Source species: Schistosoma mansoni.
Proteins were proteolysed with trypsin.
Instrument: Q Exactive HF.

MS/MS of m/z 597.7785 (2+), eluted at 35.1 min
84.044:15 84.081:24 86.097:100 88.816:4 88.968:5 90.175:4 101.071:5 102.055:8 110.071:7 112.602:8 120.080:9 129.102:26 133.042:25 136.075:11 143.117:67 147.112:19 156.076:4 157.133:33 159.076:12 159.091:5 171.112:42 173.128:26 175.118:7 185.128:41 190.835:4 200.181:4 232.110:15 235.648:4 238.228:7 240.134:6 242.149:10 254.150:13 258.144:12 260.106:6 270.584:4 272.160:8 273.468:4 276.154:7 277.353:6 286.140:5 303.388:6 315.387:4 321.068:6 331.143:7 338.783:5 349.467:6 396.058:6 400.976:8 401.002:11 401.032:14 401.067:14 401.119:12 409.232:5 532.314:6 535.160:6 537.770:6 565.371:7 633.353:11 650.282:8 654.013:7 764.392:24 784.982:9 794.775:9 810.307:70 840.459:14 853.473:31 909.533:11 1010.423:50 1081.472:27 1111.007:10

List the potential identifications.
{"LASLC(+57.02)C(+57.02)VDEK": "99%"}

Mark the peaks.
147.112 is y_1+; 276.154 is y_2+; 650.282 is y_5+; 810.307 is y_6+; 1010.423 is y_8+; 1081.472 is y_9+; 185.128 is b_2+; 272.160 is b_3+; 129.102 is y_1-H2O+; 258.144 is y_2-H2O+; 254.150 is b_3-H2O+; 157.133 is a_2+; 535.160 is internal C(+57.02)C(+57.02)VD; 84.044 is imm(E-H2O); 84.081 is imm(K-NH3); 86.097 is imm(L/I); 102.055 is imm(E); 133.042 is imm(C(cam))

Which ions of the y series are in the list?
y1, y2, y5, y6, y8 and y9.

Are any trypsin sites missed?
Zero missed sites.

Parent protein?
Protein regulator of cytokinesis 1 (A0A5K4F169), residues 403 to 412.

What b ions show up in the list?
b2 and b3.